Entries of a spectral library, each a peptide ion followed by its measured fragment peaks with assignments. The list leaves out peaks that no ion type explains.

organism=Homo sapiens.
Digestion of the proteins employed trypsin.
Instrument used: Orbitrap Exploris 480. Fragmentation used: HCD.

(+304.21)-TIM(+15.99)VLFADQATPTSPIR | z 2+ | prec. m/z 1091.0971
1. 120.0806(0.157) (immonium F)
2. 175.1187(0.195) (y1)
3. 305.2138(0.213) (intact tag)
4. 406.2617(0.239) (b1)
5. 491.3505(0.125) (a2)
6. 519.3454(0.110) (b2)
7. 602.3821(0.073) (b3-CH4SO)
8. 666.3819(0.068) (b3)
9. 670.3879(0.154) (y6)
10. 701.4504(0.074) (b4-CH4SO)
11. 814.5336(0.105) (b5-CH4SO)
12. 878.5328(0.065) (b5)
13. 970.5309(0.295) (y9)
14. 1059.0981(1.000) (parent-CH4SO++)
15. 1085.5541(0.060) (y10)
16. 1147.6722(0.067) (b8-CH4SO)
17. 1156.5900(0.106) (y11)
18. 1303.6616(0.163) (y12)
19. 1416.7490(0.134) (y13)
20. 1515.8185(0.081) (y14)
21. 1598.8555(0.117) (y15-CH4SO)
22. 1711.9355(0.066) (y16-CH4SO)
Est. probability: 99%

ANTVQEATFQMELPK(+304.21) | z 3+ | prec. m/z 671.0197
1. 120.0805(0.308) (immonium F)
2. 173.1281(0.030) (int TV-CO)
3. 186.0870(0.091) (b2)
4. 201.1233(0.030) (int TV)
5. 258.1080(0.038) (int QE)
6. 261.0899(0.085) (int ME)
7. 269.1239(0.127) (b3-H2O)
8. 274.6895(0.305) (y2++)
9. 276.1337(0.069) (int FQ)
10. 287.1342(0.085) (b3)
11. 305.2138(0.094) (intact tag)
12. 329.1449(0.036) (int QEA)
13. 368.1919(0.047) (b4-H2O)
14. 389.1483(0.027) (int QME)
15. 451.3192(0.282) (y1)
16. 514.2610(0.028) (b5)
17. 548.3717(1.000) (y2)
18. 661.4576(0.066) (y3)
19. 790.5003(0.030) (y4)
20. 797.3792(0.060) (b8-H2O)
21. 798.3671(0.028) (b8-NH3)
22. 815.3885(0.029) (b8)
23. 944.4471(0.037) (b9-H2O)
Est. probability: 99%

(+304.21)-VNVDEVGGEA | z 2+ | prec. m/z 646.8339
1. 115.0499(0.182) (int GG)
2. 157.0969(0.053) (int VG)
3. 159.0761(0.108) (int GE-CO)
4. 187.0710(0.205) (int GE)
5. 201.0866(0.332) (y2-H2O)
6. 214.1183(0.065) (int NV)
7. 215.1022(0.038) (int VD)
8. 244.0922(0.149) (int GGE)
9. 245.0763(0.122) (int DE)
10. 305.2139(0.201) (intact tag)
11. 376.2871(0.072) (a1)
12. 404.2821(0.267) (b1)
13. 518.3246(0.454) (b2)
14. 589.3981(0.075) (a3)
15. 617.3928(0.271) (b3)
16. 732.4197(0.652) (b4)
17. 833.4663(0.171) (a5)
18. 861.4615(1.000) (b5)
19. 932.5359(0.049) (a6)
20. 960.5297(0.084) (b6)
21. 1017.5497(0.057) (b7)
22. 1074.5748(0.033) (b8)
Est. probability: 99%